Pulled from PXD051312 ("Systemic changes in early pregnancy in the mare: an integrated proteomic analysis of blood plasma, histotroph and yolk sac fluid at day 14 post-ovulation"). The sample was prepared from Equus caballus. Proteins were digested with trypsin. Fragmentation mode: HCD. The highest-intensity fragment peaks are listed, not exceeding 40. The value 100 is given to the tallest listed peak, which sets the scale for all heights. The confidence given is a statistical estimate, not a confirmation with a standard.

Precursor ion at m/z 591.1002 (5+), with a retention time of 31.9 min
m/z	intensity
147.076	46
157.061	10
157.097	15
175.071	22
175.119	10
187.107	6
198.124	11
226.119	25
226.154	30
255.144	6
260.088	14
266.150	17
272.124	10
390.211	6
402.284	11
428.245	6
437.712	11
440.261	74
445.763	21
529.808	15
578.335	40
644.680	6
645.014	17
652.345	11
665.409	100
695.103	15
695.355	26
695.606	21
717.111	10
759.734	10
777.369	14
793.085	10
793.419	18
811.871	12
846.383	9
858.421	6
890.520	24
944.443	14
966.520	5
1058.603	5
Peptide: SSGDVETSKEPRHQEEPPAPQPKPAPR - strong, 90%
PTMs: none; Error: +3.8 ppm; Bonds covered: 9 of 26; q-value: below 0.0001; Protein: Tight junction protein 2 (TJP2, A0A3Q2HXA2); Location: 481-507; Observed mass: 2950.465 Da
Peak annotations: a2 (147.076); b2-18 (157.061); b2 (175.071); y1 (175.119); internal PQ-28 (198.124); internal PQ (226.119); internal PK (226.154); y2-17 (255.144); internal SGD (260.088); internal PPA (266.150); internal GDV (272.124); y4 (440.261); y8^2 (445.763); y10^2 (529.808); y11^2 (578.335); y17^3 (644.680); y6 (665.409); internal PRHQEE (777.369); y21^3 (793.085); y21^3 iso1 (793.419); y8 (890.520); y17^2 (966.520); y10 (1058.603)